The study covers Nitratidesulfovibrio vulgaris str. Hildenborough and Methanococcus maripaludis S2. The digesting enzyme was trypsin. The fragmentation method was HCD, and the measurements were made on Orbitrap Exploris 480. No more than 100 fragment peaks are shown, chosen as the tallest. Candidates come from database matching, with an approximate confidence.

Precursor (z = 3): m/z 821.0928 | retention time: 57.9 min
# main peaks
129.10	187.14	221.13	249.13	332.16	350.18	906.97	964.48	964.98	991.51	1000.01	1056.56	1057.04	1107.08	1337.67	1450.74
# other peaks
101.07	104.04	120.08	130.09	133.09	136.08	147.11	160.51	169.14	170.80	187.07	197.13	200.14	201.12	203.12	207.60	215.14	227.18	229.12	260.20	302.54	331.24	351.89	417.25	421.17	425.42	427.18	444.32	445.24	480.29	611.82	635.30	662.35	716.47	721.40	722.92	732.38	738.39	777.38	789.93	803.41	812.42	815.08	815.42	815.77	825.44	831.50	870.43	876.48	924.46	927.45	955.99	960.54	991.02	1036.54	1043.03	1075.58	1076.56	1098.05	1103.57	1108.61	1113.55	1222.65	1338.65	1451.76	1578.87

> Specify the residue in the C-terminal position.
Lysine, K.

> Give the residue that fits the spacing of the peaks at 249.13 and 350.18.
Gap of 101.05 observed, consistent with residue mass 101.05 for threonine (T).

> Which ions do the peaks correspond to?
120.08 is imm. F; 129.10 is y1-H2O+; 130.09 is y1-NH3+; 136.08 is imm. Y; 147.11 is y1+; 187.07 is internal-AD; 187.14 is internal-TI-CO; 197.13 is internal-TI-H2O; 200.14 is internal-AK; 201.12 is internal-LD-CO; 215.14 is internal-TI; 221.13 is a2+; 229.12 is internal-LD; 249.13 is b2+; 260.20 is y2+; 331.24 is y3+; 332.16 is b3-H2O+; 350.18 is b3+; 421.17 is internal-ADYA; 444.32 is y4+; 445.24 is b4-H2O+; 611.82 is y11++; 716.47 is y7+; 738.39 is y20+++; 789.93 is y14++; 815.08 is precursor-H2O+++; 815.42 is precursor-NH3+++; 825.44 is y15++; 831.50 is y8+; 906.97 is y16++; 955.99 is y17-NH3++; 960.54 is y9+; 964.48 is y17++; 964.98 is y17++ M+1; 991.02 is y18-H2O++; 991.51 is y18-NH3++; 1000.01 is y18++; 1056.56 is y19++; 1075.58 is y10+; 1098.05 is y20-H2O++; 1107.08 is y20++; 1222.65 is y11+; 1337.67 is y12+; 1450.74 is y13+; 1578.87 is y14+

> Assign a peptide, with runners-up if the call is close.
TFTIADYAKLDFDEDSGKIALK
Certainty: near certain